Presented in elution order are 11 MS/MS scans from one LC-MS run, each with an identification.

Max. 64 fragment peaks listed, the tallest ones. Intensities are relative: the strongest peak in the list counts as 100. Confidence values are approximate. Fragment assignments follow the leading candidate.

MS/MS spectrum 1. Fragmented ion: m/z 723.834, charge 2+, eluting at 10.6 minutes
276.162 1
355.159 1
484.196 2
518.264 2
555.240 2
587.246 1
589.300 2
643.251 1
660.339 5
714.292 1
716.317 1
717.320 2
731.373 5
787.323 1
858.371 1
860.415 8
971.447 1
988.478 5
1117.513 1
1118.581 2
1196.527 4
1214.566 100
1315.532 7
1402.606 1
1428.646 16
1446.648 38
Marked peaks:
276.16 y2 +TR
518.26 y4 +NQ
589.30 y5 +A
660.34 y6 +A
731.37 y7 +A
860.42 y8 +E
988.48 y9 +Q
1117.51 y10 +E
1214.57 y11 +P
587.25 b5
787.32 b7 +EA
971.45 y9-NH3
1446.65 precursor
355.16 int. PEQ
484.20 int. PEQE
555.24 int. PEQEA
Call: MTPEQEAAANQTR 99%
Calculated monoisotopic mass: 1445.6569 Da
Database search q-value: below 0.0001
Measured neutral mass: 1445.653 Da
Order not fixed by the main ion series: M1-T2, N10-Q11, T12-R13

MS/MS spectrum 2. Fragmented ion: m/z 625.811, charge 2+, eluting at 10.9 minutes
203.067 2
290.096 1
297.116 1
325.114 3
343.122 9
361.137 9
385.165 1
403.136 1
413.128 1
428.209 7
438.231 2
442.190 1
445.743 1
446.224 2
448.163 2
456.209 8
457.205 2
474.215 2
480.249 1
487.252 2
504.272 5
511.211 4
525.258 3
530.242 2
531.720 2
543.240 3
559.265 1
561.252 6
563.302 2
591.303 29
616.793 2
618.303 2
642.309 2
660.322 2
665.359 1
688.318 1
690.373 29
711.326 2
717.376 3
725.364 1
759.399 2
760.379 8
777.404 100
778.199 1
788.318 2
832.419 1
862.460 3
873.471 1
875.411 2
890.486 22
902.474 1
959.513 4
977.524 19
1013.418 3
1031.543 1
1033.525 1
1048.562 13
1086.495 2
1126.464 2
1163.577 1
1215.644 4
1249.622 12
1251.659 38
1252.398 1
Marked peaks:
504.27 y4
591.30 y5 +S
690.37 y6 +V
777.40 y7 +S
890.49 y8 +I
445.74 y8++
977.52 y9 +S
1048.56 y10 +A
1163.58 y11 +D
203.07 b2 +SD
361.14 b4 +AS
474.22 b5 +I
561.25 b6 +S
660.32 b7 +V
875.41 b9 +SQ
487.25 y4-NH3
759.40 y7-H2O
760.38 y7-NH3
873.47 y8-NH3
959.51 y9-H2O
480.25 y9-H2O++
1031.54 y10-NH3
343.12 b4-H2O
456.21 b5-H2O
543.24 b6-H2O
642.31 b7-H2O
1086.50 b11-H2O
446.22 a5
616.79 precursor-H2O++
Call: SDASISVSQQTK 99%
Calculated monoisotopic mass: 1249.6150 Da
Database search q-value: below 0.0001
Measured neutral mass: 1249.607 Da
Order not fixed by the main ion series: Q10-K12

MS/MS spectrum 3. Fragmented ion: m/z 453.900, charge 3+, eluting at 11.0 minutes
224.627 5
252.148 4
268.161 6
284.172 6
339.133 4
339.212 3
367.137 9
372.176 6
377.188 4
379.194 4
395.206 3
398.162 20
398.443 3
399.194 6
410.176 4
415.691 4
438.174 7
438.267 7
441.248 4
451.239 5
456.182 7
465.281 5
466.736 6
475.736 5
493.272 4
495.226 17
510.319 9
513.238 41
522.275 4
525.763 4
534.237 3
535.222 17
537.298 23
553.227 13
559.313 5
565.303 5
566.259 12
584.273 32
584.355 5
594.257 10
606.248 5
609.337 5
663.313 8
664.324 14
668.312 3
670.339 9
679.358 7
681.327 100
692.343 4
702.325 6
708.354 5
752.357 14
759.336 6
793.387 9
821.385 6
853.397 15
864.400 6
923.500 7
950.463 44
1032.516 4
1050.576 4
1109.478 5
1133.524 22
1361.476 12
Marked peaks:
284.17 y2 +HK
399.19 y3 +D
513.24 y5 +GG
584.27 y6 +A
681.33 y7 +P
752.36 y8 +A
853.40 y9 +T
950.46 y10 +P
475.74 y10++
495.23 y5-H2O
566.26 y6-H2O
663.31 y7-H2O
466.74 y10-H2O++
1032.52 y11-NH3
398.16 int. PAGGD
535.22 int. PAGGDH
537.30 int. PAVPTA
Call: AAPAVPTAPAGGDHK 99%
Calculated monoisotopic mass: 1358.6943 Da
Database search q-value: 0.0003
Measured neutral mass: 1358.678 Da
Order not fixed by the main ion series: A1-V5, H14-K15

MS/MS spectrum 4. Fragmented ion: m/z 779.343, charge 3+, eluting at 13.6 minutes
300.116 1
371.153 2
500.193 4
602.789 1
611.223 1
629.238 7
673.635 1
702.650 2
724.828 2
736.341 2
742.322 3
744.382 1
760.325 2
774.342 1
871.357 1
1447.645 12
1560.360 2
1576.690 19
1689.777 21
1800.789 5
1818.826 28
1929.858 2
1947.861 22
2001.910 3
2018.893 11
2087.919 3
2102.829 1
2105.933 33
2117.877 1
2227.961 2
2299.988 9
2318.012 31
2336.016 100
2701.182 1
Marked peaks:
602.79 y11++
1447.65 y13 +NE
1576.69 y14 +E
1689.78 y15 +L
1818.83 y16 +E
1947.86 y17 +E
2018.89 y18 +A
673.64 y18+++
2105.93 y19 +S
702.65 y19+++
760.33 b7
744.38 y7-H2O
1800.79 y16-H2O
1929.86 y17-H2O
2087.92 y19-H2O
300.12 b3-H2O
371.15 b4-H2O
500.19 b5-H2O
629.24 b6-H2O
742.32 b7-H2O
871.36 b8-H2O
2336.02 precursor
Call: ETSAEELENENEAQKDEATKA 90%
Calculated monoisotopic mass: 2335.0299 Da
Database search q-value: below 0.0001
Measured neutral mass: 2335.007 Da
Order not fixed by the main ion series: E1-T2, N9-E10, N11-A21

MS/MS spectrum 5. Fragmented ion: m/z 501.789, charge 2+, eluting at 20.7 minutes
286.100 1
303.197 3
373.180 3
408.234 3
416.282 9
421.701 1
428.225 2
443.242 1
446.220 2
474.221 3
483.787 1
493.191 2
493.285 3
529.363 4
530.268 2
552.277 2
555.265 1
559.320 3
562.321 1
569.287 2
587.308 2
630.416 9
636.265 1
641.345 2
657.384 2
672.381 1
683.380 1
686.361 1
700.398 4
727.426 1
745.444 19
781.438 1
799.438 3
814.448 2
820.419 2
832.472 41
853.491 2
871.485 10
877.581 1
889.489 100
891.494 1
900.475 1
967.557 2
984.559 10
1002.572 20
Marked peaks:
303.20 y3 +VGK
416.28 y4 +I
529.36 y5 +I
630.42 y6 +T
745.44 y7 +D
832.47 y8 +S
889.49 y9 +G
474.22 b5
587.31 b6 +I
700.40 b7 +I
799.44 b8 +V
727.43 y7-H2O
814.45 y8-H2O
408.23 y8-NH3++
871.49 y9-H2O
569.29 b6-H2O
781.44 b8-H2O
446.22 a5
493.29 precursor-NH3++
1002.57 precursor
Call: LGSDTIIVGK 99%
Calculated monoisotopic mass: 1001.5757 Da
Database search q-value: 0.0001
Measured neutral mass: 1001.563 Da
Order not fixed by the main ion series: G9-K10

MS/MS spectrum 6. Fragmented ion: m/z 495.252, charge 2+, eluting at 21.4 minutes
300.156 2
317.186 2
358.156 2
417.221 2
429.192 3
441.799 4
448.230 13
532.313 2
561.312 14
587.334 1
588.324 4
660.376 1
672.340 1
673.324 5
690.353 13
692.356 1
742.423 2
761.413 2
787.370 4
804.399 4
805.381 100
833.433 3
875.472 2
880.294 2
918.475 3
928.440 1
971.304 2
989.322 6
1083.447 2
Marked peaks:
317.19 y3 +AAR
448.23 y4 +M
561.31 y5 +I
690.35 y6 +E
805.38 y7 +D
918.48 y8 +I
300.16 b3 +AID
429.19 b4 +E
673.32 b6 +IM
672.34 y6-H2O
787.37 y7-H2O
358.16 int. IDE
Call: AIDEIMAAR 99%
Calculated monoisotopic mass: 988.5012 Da
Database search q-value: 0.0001
Measured neutral mass: 988.489 Da
Order not fixed by the main ion series: A7-R9

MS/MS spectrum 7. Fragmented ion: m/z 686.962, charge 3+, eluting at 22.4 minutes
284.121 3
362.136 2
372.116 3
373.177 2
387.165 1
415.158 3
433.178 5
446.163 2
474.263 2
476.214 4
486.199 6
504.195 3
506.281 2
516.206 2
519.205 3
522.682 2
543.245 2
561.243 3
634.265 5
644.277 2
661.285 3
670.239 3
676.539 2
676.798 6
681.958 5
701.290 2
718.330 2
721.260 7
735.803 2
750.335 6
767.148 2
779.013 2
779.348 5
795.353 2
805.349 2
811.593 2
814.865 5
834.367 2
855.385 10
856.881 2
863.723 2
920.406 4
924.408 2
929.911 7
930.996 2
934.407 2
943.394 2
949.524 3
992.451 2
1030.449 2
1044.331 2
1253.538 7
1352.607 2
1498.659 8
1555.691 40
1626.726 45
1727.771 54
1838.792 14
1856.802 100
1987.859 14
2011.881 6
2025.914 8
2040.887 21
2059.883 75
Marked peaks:
474.26 y4
718.33 y6 +ED
855.39 y7 +H
992.45 y8 +H
1498.66 y12
1555.69 y13 +G
1626.73 y14 +A
1727.77 y15 +T
1856.80 y16 +E
1987.86 y17 +M
433.18 b4
561.24 b6 +AG
735.80 b13++
805.35 y14-NH3++
1838.79 y16-H2O
415.16 b4-H2O
486.20 b5-H2O
920.41 b9-H2O
362.14 int. MET
Call: AMETAGFVMEHHEDLADR 99%
Calculated monoisotopic mass: 2057.8935 Da
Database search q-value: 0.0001
Measured neutral mass: 2057.864 Da
Order not fixed by the main ion series: F7-E10, L15-R18

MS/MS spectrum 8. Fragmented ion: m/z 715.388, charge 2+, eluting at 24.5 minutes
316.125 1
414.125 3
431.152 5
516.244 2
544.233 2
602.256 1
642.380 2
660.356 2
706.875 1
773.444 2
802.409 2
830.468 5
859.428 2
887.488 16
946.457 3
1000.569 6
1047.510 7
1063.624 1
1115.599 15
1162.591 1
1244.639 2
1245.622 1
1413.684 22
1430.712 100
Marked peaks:
642.38 y6
802.41 y7 +C[Carbamidomethyl]
859.43 y8 +G
946.46 y9 +S
1047.51 y10 +T
706.88 precursor-NH3++
Call: IGVITSGC[Carbamidomethyl]PSPTLK 90%
Calculated monoisotopic mass: 1428.7647 Da
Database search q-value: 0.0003
Measured neutral mass: 1428.761 Da
Order not fixed by the main ion series: I1-I4, P9-K14
Likely co-fragmented peptide: WEDIGGLEEVKR (2+, m/z 715.86): b2 316.13, b3 431.15, y6 773.44, y7 830.47, y8 887.49, y9 1000.57, y10 1115.60, y11 1244.64

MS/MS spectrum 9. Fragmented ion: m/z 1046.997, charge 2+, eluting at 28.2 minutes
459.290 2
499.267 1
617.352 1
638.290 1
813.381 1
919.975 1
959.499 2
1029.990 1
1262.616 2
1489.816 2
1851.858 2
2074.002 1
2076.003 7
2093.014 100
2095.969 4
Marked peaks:
459.29 y5
617.35 y7 +SA
959.50 y10 +DVQ
1262.62 y13 +STD
1851.86 y19
499.27 b4
813.38 b8-H2O
2093.01 precursor
Call: QIWASSSASTDDVQSAVAAAK 90%
Calculated monoisotopic mass: 2092.0073 Da
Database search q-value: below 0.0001
Measured neutral mass: 2091.979 Da
Order not fixed by the main ion series: Q1-I2, W3-A4, S5-A8, S9-D11, D12-Q14, S15-A16, V17-K21

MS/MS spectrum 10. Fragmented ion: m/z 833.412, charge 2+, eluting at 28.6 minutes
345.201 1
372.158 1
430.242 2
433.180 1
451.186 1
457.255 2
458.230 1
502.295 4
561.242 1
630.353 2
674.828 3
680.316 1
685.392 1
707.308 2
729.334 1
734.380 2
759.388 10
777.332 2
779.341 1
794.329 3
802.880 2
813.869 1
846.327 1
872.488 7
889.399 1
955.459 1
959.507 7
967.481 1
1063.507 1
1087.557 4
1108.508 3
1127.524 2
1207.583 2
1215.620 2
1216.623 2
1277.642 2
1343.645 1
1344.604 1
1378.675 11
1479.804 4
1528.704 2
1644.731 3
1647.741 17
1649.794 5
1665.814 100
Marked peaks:
502.30 y4
630.35 y5 +Q
759.39 y6 +E
872.49 y7 +L
959.51 y8 +S
1087.56 y9 +Q
1215.62 y10 +Q
1378.68 y11 +Y
451.19 b3 +WTY
707.31 b5 +QQ
794.33 b6 +S
433.18 b3-H2O
561.24 b4-H2O
889.40 b7-H2O
1665.81 precursor
1216.62 y10 isotope
Call: WTYQQSLEQLQNK 99%
Calculated monoisotopic mass: 1664.8158 Da
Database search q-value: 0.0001
Measured neutral mass: 1664.809 Da
Order not fixed by the main ion series: W1-T2, L10-K13

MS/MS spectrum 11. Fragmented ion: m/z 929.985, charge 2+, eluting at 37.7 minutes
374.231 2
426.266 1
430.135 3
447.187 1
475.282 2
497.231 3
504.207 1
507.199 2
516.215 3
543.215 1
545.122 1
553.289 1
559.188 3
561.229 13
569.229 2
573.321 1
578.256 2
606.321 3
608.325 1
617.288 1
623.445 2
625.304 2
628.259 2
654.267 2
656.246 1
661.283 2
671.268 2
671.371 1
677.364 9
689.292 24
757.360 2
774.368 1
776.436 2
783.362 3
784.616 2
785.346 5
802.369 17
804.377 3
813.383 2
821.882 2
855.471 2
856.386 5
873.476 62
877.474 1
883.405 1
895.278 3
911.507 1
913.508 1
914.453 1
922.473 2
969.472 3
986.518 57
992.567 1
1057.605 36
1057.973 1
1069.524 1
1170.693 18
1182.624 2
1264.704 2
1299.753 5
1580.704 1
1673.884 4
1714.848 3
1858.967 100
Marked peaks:
475.28 y4
606.32 y5 +M
677.36 y6 +A
776.44 y7 +V
873.48 y8 +P
1057.61 y10 +AL
1170.69 y11 +I
1673.88 y15
561.23 b6
689.29 b7 +Q
802.37 b8 +I
1182.62 b12
855.47 y8-H2O
430.14 b5-H2O
497.23 b6-CH4SO
543.22 b6-H2O
785.35 b8-NH3
856.39 b9-NH3
969.47 b10-NH3
1858.97 precursor
426.27 int. LQIA
447.19 int. AM[Oxidation]DL
504.21 int. M[Oxidation]DLQ
Call: GGAM[Oxidation]DLQIALPVAMTNLK 99%
Calculated monoisotopic mass: 1857.9692 Da
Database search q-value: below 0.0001
Measured neutral mass: 1857.955 Da
Order not fixed by the main ion series: G1-A3, M4-L6, A9-L10, T15-K18

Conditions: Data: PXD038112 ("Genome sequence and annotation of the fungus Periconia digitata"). Taxonomy: Periconia digitata. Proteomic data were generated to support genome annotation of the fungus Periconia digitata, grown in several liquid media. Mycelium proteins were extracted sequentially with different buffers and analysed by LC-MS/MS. Recorded for this sample: strain: Y3 (CNCM I-4278); material: mycelium. For digestion, trypsin was used. The instrument used was timsTOF Pro.